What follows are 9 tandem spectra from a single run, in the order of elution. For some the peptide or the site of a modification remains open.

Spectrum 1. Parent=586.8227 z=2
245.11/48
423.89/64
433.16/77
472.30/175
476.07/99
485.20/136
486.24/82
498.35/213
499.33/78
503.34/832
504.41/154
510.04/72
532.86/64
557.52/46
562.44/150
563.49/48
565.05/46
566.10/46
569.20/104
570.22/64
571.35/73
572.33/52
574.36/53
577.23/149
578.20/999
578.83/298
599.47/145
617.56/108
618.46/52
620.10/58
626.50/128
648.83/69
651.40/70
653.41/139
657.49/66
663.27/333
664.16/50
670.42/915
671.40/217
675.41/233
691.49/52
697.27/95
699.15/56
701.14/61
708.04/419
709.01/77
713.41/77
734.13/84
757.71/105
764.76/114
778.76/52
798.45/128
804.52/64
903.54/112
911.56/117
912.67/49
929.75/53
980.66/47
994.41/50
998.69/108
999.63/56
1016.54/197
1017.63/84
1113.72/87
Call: RIVEGDQLSR
P(correct): 99%
Modified residues: none | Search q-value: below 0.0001 | Source protein: Putative 2-hydroxyacid dehydrogenase SAV2305 (SAV2305, Q99RW8)
Labelled peaks:
y2-NH3 245.11
b4 498.35
b4 iso1 499.33
y4 503.34
y4 iso1 504.41
p-H2O++ 578.20
b6-NH3 653.41
y6-H2O 657.49
b6 670.42
b6 iso1 671.40
y6 675.41
b7 798.45
y7 804.52
y8 903.54
b8 911.56
b8 iso1 912.67
b9-H2O 980.66
y9 1016.54
y9 iso1 1017.63

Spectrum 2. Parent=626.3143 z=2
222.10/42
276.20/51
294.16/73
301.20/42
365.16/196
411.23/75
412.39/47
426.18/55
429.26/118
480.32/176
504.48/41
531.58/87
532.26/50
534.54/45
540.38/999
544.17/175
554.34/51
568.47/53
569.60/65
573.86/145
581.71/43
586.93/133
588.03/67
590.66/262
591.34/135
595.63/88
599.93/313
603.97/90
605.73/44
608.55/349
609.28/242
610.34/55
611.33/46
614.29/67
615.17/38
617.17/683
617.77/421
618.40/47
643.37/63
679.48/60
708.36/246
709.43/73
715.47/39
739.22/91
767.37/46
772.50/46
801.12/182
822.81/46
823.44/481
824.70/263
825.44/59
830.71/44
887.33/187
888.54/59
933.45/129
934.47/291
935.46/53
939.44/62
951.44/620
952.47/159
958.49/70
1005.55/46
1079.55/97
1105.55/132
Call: ATKQDVEDAFK
P(correct): 99%
Modified residues: none | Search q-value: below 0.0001 | Source protein: 1-pyrroline-5-carboxylate dehydrogenase (rocA, A6QK44)
Labelled peaks:
y2-H2O 276.20
y2 294.16
b3 301.20
y3 365.16
b4-H2O 411.23
b4 429.26
y4 480.32
y9++ 540.38
y10++ 590.66
y5 609.28
y5 iso1 610.34
p-H2O++ 617.17
b6 643.37
y6 708.36
y6 iso1 709.43
b7 772.50
y7 823.44
b8 887.33
y8-H2O 933.45
y8-NH3 934.47
y8-NH3 iso1 935.46
y8 951.44
y8 iso1 952.47
b9 958.49
y9 1079.55
b10 1105.55

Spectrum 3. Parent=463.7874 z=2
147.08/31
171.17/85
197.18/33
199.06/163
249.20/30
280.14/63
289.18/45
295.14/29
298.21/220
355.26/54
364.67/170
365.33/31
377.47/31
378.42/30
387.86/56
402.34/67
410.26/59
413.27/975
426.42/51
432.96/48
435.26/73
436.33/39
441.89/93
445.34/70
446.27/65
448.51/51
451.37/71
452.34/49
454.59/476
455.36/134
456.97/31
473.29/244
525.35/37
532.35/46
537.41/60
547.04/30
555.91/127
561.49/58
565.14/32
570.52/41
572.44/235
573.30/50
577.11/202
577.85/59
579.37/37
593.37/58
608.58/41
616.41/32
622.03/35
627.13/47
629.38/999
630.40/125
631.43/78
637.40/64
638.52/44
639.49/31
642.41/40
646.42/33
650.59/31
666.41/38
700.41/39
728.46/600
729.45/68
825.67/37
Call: TPVGVALAAK
P(correct): 99%
Modified residues: none | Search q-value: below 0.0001 | Source protein: Glycerate kinase (NWMN_2331, A0A0H3KIN2)
Labelled peaks:
y1 147.08
a2 171.17
b2 199.06
b3-H2O 280.14
y3 289.18
b3 298.21
b4 355.26
y8++ 364.67
y4 402.34
y9++ 413.27
p-H2O++ 454.59
y5 473.29
b6 525.35
y6 572.44
y6 iso1 573.30
y7 629.38
y7 iso1 630.40
y8 728.46
y8 iso1 729.45

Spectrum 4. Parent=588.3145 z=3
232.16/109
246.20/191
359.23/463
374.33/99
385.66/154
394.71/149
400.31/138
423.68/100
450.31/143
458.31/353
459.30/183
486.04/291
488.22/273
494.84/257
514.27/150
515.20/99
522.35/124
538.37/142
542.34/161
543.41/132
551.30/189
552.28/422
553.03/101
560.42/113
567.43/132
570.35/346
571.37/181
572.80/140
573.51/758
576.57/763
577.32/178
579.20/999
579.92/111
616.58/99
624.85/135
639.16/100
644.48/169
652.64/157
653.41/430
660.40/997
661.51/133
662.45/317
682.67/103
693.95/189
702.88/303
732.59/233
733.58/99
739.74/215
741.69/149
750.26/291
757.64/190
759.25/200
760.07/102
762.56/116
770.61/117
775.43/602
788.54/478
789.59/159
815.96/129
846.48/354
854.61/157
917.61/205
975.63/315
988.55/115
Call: GKITDFLAEQSDVIAR
P(correct): 99%
Modified residues: none | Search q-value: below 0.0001 | Source protein: Adenylosuccinate synthetase (purA, P65884)
Labelled peaks:
y2 246.20
y3 359.23
y7++ 394.71
b4 400.31
y4 458.31
b9++ 488.22
y9++ 494.84
y10++ 551.30
b10++ 552.28
y5 573.51
y11++ 624.85
b12++ 653.41
y6 660.40
y6 iso1 661.51
b6 662.45
y12++ 682.67
b13++ 702.88
b7 775.43
y7 788.54
b8 846.48
y8 917.61
b9 975.63
y9 988.55

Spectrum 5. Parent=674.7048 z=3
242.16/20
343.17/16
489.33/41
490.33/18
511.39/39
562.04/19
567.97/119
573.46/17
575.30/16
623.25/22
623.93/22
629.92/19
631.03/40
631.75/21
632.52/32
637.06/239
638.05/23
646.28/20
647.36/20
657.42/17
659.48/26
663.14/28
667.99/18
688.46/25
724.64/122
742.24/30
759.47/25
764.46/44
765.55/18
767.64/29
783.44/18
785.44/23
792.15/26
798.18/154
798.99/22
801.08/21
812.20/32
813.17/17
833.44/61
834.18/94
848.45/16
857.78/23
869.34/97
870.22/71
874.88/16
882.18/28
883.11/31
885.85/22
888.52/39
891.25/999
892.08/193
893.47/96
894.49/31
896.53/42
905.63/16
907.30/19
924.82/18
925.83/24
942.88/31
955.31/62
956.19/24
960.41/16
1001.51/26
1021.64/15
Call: IKDAFLAELKEQFSQVR
P(correct): 99%
Modified residues: none | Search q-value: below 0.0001 | Source protein: Putative aldehyde dehydrogenase (SAV2122, Q99SD6)
Labelled peaks:
y4 489.33
y4 iso1 490.33
y8++ 511.39
y9++ 567.97
y10++ 632.52
y16+++ 637.06
b6 688.46
y12++ 724.64
b7 759.47
y6 764.46
y6 iso1 765.55
b13++ 767.64
y13++ 798.18
y14++ 833.44
b8 888.52
y15++ 891.25
y7 893.47
y7 iso1 894.49
y16++ 955.31
b9 1001.51

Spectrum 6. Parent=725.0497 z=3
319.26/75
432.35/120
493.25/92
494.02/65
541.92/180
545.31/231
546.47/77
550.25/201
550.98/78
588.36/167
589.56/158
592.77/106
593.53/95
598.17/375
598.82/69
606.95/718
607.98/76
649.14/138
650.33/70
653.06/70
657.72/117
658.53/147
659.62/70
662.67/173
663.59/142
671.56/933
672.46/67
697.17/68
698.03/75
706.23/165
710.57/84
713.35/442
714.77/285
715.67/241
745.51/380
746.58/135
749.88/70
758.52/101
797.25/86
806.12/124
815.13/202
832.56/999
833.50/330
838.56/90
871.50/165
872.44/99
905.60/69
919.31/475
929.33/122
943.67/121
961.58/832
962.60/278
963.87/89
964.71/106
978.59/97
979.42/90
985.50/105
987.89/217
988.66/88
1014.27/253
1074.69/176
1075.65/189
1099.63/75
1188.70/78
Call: AKHPFEQFNLESSLIDAVK
P(correct): 99%
Modified residues: none | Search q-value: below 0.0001 | Source protein: DEAD-box ATP-dependent RNA helicase CshB (cshB, A0A0H3KGR0)
Labelled peaks:
b3-H2O 319.26
y4 432.35
b8++ 493.25
y5 545.31
y5 iso1 546.47
b9++ 550.25
b10++ 606.95
y6 658.53
y6 iso1 659.62
b11++ 671.56
b12++ 714.77
y7 745.51
y7 iso1 746.58
b13++ 758.52
y14++ 797.25
b14-H2O++ 806.12
b14++ 815.13
y8 832.56
y8 iso1 833.50
b7 838.56
b15++ 871.50
y16++ 919.31
b16++ 929.33
y9 961.58
y9 iso1 962.60
b17++ 964.71
y17-H2O++ 978.59
b8 985.50
y17++ 987.89
b18++ 1014.27
y10 1074.69
b9 1099.63
y11 1188.70

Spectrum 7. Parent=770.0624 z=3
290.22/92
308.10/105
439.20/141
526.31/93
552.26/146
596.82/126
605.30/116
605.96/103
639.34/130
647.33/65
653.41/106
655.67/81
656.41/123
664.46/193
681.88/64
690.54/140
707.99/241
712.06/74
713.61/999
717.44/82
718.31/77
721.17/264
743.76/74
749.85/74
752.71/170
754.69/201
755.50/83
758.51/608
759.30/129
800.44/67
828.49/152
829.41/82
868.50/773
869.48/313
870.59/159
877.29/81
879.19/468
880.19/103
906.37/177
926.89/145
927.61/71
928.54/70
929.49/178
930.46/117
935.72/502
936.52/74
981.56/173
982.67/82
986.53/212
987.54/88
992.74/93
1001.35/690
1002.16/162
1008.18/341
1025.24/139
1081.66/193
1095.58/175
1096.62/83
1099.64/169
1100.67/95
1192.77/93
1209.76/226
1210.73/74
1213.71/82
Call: GLHMLTFEGINNINDIEHLK
P(correct): 99%
Modified residues: none | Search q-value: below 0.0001 | Source protein: Ribosome maturation factor RimM (rimM, A6QGD9)
Labelled peaks:
b3-H2O 290.22
b3 308.10
b4 439.20
y4 526.31
b5 552.26
y10++ 605.30
y5 639.34
b6 653.41
b12++ 664.46
y12++ 690.54
b13-H2O++ 712.06
y18+++ 713.61
b13++ 721.17
b7 800.44
y14++ 828.49
y7 868.50
y7 iso1 869.48
y15++ 879.19
b8 929.49
b8 iso1 930.46
y16++ 935.72
y8 981.56
y8 iso1 982.67
b9 986.53
b9 iso1 987.54
y17++ 1001.35
b18++ 1025.24
b19++ 1081.66
y9 1095.58
y9 iso1 1096.62
b10 1099.64
b10 iso1 1100.67
y10 1209.76
y10 iso1 1210.73
b11 1213.71

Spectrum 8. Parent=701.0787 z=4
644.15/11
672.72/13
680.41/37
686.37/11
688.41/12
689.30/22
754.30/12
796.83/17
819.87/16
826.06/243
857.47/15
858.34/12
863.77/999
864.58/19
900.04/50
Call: NVISQEEAEKYLQMAHEFC[Carbamidomethyl]PYSK
P(correct): 60%
Labelled peaks:
y20+++ 826.06
y21+++ 863.77

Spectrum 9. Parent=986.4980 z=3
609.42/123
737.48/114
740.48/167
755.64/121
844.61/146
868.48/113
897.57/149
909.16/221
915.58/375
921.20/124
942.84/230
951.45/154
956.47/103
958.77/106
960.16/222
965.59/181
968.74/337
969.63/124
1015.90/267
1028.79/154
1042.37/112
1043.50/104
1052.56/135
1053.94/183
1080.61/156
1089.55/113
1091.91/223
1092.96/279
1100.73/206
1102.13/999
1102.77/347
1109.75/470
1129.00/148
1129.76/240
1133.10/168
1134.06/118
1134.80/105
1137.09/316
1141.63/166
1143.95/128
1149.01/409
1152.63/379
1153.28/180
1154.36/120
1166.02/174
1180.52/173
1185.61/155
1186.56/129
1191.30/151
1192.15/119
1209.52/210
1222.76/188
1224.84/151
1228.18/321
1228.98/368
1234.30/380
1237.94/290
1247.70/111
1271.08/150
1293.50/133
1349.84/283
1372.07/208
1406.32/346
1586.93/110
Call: EAAQQVINMGVEQGMNQTLDQLDALLK
P(correct): 90%
Modified residues: none | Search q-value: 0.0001 | Source protein: Activator of Hsp90 ATPase homologue 1/2-like C-terminal domain-containing protein (NWMN_2305, A0A0H3KEU4)
Labelled peaks:
b6-H2O 609.42
b7 740.48
y15++ 844.61
y8-H2O 897.57
y16++ 909.16
y8 915.58
y17++ 958.77
b18++ 965.59
y9 1028.79
y19++ 1052.56
y20++ 1109.75
y10 1129.76
b21-H2O++ 1134.80
b11 1141.63
b21++ 1143.95
y21++ 1166.02
b22-H2O++ 1191.30
b24++ 1293.50
b25++ 1349.84
b26++ 1406.32
b15 1586.93

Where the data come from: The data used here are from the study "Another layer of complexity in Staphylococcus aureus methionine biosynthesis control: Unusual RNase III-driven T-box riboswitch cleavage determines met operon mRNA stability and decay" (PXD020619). Species sampled: Staphylococcus aureus subsp. aureus str. Newman. Sample conditions: strain: Newman; material: cells; medium: chemically defined medium without methionine; treatment: methionine addition after methionine deprivation; dose: 10 mM methionine; time: 240 min after methionine addition; method: Orbitrap Elite, label-free. Proteolytic enzyme: trypsin. Precursors were fragmented using CID. The fragment scans are low resolution (about ±0.5 m/z).